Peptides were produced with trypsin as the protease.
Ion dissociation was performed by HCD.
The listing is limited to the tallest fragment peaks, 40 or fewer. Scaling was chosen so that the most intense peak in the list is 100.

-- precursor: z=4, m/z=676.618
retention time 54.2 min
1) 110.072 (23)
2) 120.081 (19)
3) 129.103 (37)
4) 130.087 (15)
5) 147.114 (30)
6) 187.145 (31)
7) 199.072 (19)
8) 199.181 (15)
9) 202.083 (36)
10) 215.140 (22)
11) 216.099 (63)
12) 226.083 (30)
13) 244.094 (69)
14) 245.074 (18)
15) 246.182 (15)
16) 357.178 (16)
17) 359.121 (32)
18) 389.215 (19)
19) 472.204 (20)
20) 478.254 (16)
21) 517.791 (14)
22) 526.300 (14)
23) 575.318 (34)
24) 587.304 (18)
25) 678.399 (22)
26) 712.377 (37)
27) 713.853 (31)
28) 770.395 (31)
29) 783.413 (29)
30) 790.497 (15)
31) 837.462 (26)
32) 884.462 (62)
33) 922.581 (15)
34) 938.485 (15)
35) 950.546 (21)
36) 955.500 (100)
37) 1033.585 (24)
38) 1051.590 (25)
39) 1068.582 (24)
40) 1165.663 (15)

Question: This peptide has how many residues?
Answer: Residue count: 24.

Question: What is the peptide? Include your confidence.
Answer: NELNRPLLTLLDENIATAHSVNQK [0.99]

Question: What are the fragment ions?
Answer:
mz,ion
147.114,y1
389.215,y3
575.318,y5
712.377,y6
783.413,y7
884.462,y8
955.500,y9
478.254,y9^2+
1068.582,y10
713.853,y13^2+
770.395,y14^2+
244.094,b2
357.178,b3
837.462,b7
950.546,b8
1051.590,b9
526.300,b9^2+
129.103,y1-18
130.087,y1-17
226.083,b2-18
1033.585,b9-18
517.791,b9-17^2+
216.099,a2
187.145,int LT-28
215.140,int LT
359.121,int DEN
472.204,int LDEN
110.072,imm H